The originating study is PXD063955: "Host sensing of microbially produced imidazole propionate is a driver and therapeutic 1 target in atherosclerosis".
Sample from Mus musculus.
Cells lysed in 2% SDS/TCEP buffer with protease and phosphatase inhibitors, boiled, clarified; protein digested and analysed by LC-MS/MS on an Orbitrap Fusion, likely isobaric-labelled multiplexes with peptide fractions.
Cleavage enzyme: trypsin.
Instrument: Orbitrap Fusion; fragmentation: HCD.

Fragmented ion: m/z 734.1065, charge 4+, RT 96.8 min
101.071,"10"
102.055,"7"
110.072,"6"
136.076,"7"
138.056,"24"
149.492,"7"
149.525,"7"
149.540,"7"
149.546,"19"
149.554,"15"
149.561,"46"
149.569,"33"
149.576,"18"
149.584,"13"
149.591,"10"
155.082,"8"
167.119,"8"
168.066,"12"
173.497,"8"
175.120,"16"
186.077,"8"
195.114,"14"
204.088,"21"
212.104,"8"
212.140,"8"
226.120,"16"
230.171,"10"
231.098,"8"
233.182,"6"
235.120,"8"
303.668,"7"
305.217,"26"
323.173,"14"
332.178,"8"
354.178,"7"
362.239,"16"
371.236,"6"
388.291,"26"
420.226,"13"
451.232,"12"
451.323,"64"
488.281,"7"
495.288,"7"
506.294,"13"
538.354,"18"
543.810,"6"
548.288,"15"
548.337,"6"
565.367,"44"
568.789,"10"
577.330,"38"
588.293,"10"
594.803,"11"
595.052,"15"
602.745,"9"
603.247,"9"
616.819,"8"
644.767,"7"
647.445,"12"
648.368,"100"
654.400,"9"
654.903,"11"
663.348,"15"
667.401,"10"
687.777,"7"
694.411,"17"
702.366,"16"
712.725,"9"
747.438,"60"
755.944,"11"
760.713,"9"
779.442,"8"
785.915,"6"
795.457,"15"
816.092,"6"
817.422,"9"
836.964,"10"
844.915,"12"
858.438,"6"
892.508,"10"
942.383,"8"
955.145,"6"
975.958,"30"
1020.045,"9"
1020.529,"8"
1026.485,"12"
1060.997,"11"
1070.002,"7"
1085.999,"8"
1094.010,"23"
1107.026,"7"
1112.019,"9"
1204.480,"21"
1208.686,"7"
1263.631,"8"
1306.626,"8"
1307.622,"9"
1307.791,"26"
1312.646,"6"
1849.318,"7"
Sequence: (tmtpro)-NSAAVPGEEEREDFDTSTENK(tmtpro) - 90%
Calculated mass: 2932.4183 Da | Precursor error: -7.3 ppm | Intensity explained: 35% | Cleavages seen: 11 of 20 | Organism: Mus musculus | Precursor neutral mass: 2932.397 Da | Stretches of unproven order: N1-S2, P6-D13, F14-D15
Peak labels: 648.368 -> b4, 451.323 -> y1, 747.438 -> b5, 565.367 -> y2, 577.330 -> b3, 975.958 -> b15^2+, 305.217 -> tag ion, 1094.010 -> y16^2+, 694.411 -> y3, 795.457 -> y4, 506.294 -> b2, 844.915 -> b13^2+, 1026.485 -> b16^2+, 1060.997 -> b17-18^2+, 1112.019 -> b18-17^2+, 1070.002 -> b17^2+, 488.281 -> b2-18, 102.055 -> Imm-E, 548.337 -> y2-17